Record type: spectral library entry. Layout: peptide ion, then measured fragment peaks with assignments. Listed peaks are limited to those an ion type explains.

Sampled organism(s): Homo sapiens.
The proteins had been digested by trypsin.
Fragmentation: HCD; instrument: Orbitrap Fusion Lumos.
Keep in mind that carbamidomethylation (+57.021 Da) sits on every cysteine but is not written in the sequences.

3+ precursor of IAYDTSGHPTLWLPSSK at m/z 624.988
157.10 7 int PS-CO
157.13 62 a2
159.09 13 immonium W
185.09 9 int PS
185.13 45 b2
187.14 12 int TL-CO
197.13 8 int TL-H2O
215.14 11 int TL
217.08 7 int DT
234.14 14 y2
251.10 7 int YD-CO
279.10 8 int YD
321.18 7 y3
400.22 11 y4-H2O
418.23 100 y4
531.31 20 y5
611.36 7 int PTLWL
655.35 7 y12^2
705.87 23 y13^2
717.39 12 y6
763.39 24 y14^2
763.89 29 y14^2 iso1
830.47 6 y7
844.92 48 y15^2
845.42 56 y15^2 iso1
871.42 7 y16-H2O^2
880.44 51 y16^2
1010.56 6 y9-H2O
1028.58 65 y9
1043.49 8 b10
1342.64 17 b12
Est. probability: 99%

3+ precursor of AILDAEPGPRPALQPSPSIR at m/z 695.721
157.13 26 a2
173.13 3 int SI-CO
175.12 5 y1
183.11 1 int SI-H2O
185.13 13 b2
199.18 3 int IL-CO
201.09 2 int AE
201.12 4 int SI
227.18 2 int IL
229.12 6 int LD
298.21 2 b3
300.16 5 int LDA
316.12 2 int DAE
342.20 1 int ILD
413.24 2 b4
429.20 2 int LDAE
455.26 2 y4-NH3
472.29 2 y4
484.29 1 b5
613.32 2 b6
656.37 8 y6
659.88 2 y12^2
688.39 3 y13^2
728.41 8 y14-NH3^2
736.92 100 y14^2
749.39 2 b8-H2O
784.42 2 y7
792.44 1 y15-H2O^2
792.94 2 y15-NH3^2
801.44 11 y15^2
836.96 26 y16^2
885.47 2 y17-H2O^2
885.97 2 y17-NH3^2
894.47 37 y17^2
942.51 4 y18-NH3^2
951.02 49 y18^2
1065.60 4 y10
1301.71 1 b13
Est. probability: 99%